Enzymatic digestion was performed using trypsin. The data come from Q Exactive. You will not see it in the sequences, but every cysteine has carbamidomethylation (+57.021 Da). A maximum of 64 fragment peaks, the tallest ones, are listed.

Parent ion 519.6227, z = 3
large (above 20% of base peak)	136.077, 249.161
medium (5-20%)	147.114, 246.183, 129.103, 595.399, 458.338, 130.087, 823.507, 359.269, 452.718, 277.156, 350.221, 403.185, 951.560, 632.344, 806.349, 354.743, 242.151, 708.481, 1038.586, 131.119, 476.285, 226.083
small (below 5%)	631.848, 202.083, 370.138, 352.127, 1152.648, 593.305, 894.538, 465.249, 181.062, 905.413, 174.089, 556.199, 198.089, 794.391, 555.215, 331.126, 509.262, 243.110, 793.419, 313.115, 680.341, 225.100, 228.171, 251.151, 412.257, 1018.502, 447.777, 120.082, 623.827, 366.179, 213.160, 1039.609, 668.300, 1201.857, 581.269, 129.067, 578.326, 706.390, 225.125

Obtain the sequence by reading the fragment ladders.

Precursor m/z 519.6227 at 3+ works out to 1555.846 Da neutral mass.

y series read C-terminus first; origin at water plus a proton (19.018):
y1 147.114: +128.096 = K
y2 246.183: +99.069 = V
y3 359.269: +113.086 = L/I
y4 458.338: +99.069 = V
y5 595.399: +137.061 = H
y6 708.481: +113.082 = L/I
y7 823.507: +115.026 = D
y8 894.538: +71.031 = A
y9 951.560: +57.022 = G
y10 1038.586: +87.026 = S
y11 1152.648: +114.062 = N
MH+ - last y ion: 404.21 = a stretch that the mass alone does not identify

That gives {404.21}NSGADLHVLVK; these steps do not settle the rest. L = Leu or Ile.

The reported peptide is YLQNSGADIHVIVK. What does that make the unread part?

404.21 Da is YLQ, whose residues add up to 404.206.
The peptide's calculated mass is 1555.836 Da.

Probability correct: 99%
Fragment ions: 147.114 is y(1) | 246.183 is y(2) | 359.269 is y(3) | 458.338 is y(4) | 595.399 is y(5) | 708.481 is y(6) | 354.743 is y(6)^2+ | 823.507 is y(7) | 412.257 is y(7)^2+ | 894.538 is y(8) | 447.777 is y(8)^2+ | 951.560 is y(9) | 476.285 is y(9)^2+ | 1038.586 is y(10) | 1152.648 is y(11) | 277.156 is b(2) | 129.103 is y(1)-18 | 130.087 is y(1)-17 | 228.171 is y(2)-18 | 631.848 is y(12)-18^2+ | 632.344 is y(12)-17^2+ | 249.161 is a(2) | 129.067 is int(GA) | 174.089 is int(NS-28) | 202.083 is int(NS) | 213.160 is int(VI) | 242.151 is int(LQ) | 243.110 is int(QN) | 251.151 is int(IH) | 331.126 is int(SGAD) | 350.221 is int(IHV) | 366.179 is int(DIH) | 465.249 is int(DIHV) | 136.077 is Imm-Y